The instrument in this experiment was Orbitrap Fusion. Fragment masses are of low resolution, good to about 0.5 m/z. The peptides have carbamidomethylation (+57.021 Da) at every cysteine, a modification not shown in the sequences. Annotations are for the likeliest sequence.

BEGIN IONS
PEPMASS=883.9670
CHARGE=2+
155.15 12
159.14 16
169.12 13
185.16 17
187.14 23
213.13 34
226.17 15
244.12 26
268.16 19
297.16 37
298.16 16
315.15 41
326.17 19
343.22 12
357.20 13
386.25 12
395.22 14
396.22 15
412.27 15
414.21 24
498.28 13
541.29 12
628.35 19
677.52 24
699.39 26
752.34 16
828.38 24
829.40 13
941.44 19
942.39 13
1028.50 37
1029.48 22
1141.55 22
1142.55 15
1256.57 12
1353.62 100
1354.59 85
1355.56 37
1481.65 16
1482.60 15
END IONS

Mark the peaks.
{"y1": 155.15, "y4": 412.27, "y5": 541.29, "y6": 628.35, "y7": 699.39, "y8": 828.38, "y9": 941.44, "y10": 1028.50, "y11": 1141.55, "y12": 1256.57, "y13": 1353.62, "y13^2": 677.52, "b2": 187.14, "b4": 343.22, "b5": 414.21, "y4-NH3": 395.22, "b2-H2O": 169.12, "b4-NH3": 326.17, "b5-H2O": 396.22, "a2": 159.14, "a4": 315.15, "a5": 386.25, "y2 or b3-H2O": 268.16, "y15 or b16-H2O": 1481.65, "y8 13C": 829.40, "y9 13C": 942.39, "y10 13C": 1029.48, "y11 13C": 1142.55, "y13 13C": 1354.59}

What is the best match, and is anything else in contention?
VSVGAPDLSLEASEGSIK[Label:13C(6)15N(2)]
Certainty: 0.99